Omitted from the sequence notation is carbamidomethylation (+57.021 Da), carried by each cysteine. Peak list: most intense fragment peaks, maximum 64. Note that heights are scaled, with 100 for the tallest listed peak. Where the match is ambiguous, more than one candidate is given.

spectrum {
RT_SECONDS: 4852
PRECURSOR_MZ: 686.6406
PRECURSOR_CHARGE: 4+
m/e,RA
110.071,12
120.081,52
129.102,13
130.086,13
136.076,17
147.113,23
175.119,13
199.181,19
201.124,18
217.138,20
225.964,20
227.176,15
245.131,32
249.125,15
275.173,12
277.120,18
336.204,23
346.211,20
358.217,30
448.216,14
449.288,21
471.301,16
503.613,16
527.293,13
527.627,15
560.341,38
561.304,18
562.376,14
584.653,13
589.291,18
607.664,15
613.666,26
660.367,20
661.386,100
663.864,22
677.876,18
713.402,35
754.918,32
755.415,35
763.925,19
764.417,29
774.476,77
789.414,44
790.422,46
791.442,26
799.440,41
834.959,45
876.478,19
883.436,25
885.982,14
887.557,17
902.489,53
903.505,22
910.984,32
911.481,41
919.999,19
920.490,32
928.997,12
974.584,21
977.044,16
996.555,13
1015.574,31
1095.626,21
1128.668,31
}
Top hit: VVHLLNDQ[+0.9840]HLGVVTAATSLITTLAQK
Assignment confidence: tentative
Lower-ranked matches: VVHLLN[+0.9840]DQHLGVVTAATSLITTLAQK (tentative)
Same sequence; the site is what is uncertain.
Observed mass: 2742.533 Da
Assignments for the leading candidate: 147.113: y1, 275.173: y2, 346.211: y3, 560.341: y5, 661.386: y6, 774.476: y7, 887.557: y8, 974.584: y9, 977.044: y19(2+), 336.204: b3, 449.288: b4, 562.376: b5, 791.442: b7, 920.490: b8, 663.864: b12(2+), 713.402: b13(2+), 763.925: b14(2+), 799.440: b15(2+), 834.959: b16(2+), 928.997: b18(2+), 129.102: y1-18, 130.086: y1-17, 1128.668: y11-18, 902.489: b8-18, 754.918: b14-18(2+), 755.415: b14-17(2+), 876.478: b17-18(2+), 919.999: b18-18(2+), 199.181: LL-28 internal, 201.124: VT internal, 227.176: LL internal, 110.071: immonium H

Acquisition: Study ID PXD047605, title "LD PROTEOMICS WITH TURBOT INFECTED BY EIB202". Sample: Scophthalmus maximus. Sample details: material: liver lipid droplets; time: 48 hours post-injection; treatment: PBS injection (control). The enzyme used for digestion was trypsin. Peptides were fragmented with HCD and the spectra were recorded on Q Exactive HF.